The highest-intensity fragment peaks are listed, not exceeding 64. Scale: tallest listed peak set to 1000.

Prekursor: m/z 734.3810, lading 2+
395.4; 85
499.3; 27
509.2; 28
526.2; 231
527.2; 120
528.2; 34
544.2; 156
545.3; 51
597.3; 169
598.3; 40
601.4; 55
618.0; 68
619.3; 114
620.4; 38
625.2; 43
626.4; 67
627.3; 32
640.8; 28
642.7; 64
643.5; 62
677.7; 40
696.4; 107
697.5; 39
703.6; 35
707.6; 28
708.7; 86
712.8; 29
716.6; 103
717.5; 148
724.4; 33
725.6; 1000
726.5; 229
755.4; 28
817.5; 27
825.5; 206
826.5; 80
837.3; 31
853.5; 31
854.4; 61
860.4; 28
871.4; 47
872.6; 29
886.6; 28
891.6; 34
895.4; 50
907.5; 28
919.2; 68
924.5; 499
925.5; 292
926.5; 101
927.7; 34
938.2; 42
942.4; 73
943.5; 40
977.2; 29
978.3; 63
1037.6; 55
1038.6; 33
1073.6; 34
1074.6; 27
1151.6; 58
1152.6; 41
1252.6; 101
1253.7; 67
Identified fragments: [(395.4, "y(3) +FTK"), (597.3, "y(5) +AM"), (696.4, "y(6) +V"), (825.5, "y(7) +E"), (924.5, "y(8) +V"), (1037.6, "y(9) +I"), (1151.6, "y(10) +N"), (1252.6, "y(11) +T"), (544.2, "b(5)"), (643.5, "b(6) +V"), (871.4, "b(8) +EV"), (942.4, "b(9) +A"), (1073.6, "b(10) +M"), (509.2, "y(4)-NH3"), (907.5, "y(8)-NH3"), (626.4, "b(6)-NH3"), (755.4, "b(7)-NH3"), (853.5, "b(8)-H2O"), (854.4, "b(8)-NH3"), (526.2, "y(4) or b(5)-H2O"), (725.6, "parent-H2O(2+)"), (545.3, "b(5)+i"), (598.3, "y(5)+i"), (627.3, "b(6)-NH3+i"), (697.5, "y(6)+i"), (826.5, "y(7)+i"), (872.6, "b(8)+i"), (943.5, "b(9)+i"), (1038.6, "y(9)+i"), (1074.6, "b(10)+i"), (1152.6, "y(10)+i"), (1253.7, "y(11)+i")]
Potential peptides:
1. TNTNIVEVAMFTK 0.99
Mods: none
Theoretical neutral mass: 1466.7439 Da
Precursor mass error: +2.4 ppm
Intensity explained: 63%
Backbone bonds with an ion: 9 of 12
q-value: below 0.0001
Protein: Uncharacterized protein (A0A8W8LLD9)
Species: Magallana gigas
Order taken from the database: T1-N2, F11-K13

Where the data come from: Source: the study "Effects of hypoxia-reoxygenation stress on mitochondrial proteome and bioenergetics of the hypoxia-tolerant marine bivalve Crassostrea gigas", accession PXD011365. The biological material was derived from Magallana gigas. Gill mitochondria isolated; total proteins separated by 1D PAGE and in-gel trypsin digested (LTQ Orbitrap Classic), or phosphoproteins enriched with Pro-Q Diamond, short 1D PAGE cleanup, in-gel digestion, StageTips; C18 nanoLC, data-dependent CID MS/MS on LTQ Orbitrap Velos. Recorded for this sample: material: gill mitochondria; extract: phosphoprotein-enriched mitochondrial proteins. Proteins were proteolysed with trypsin. MS2 resolution: low (0.5 m/z tolerance).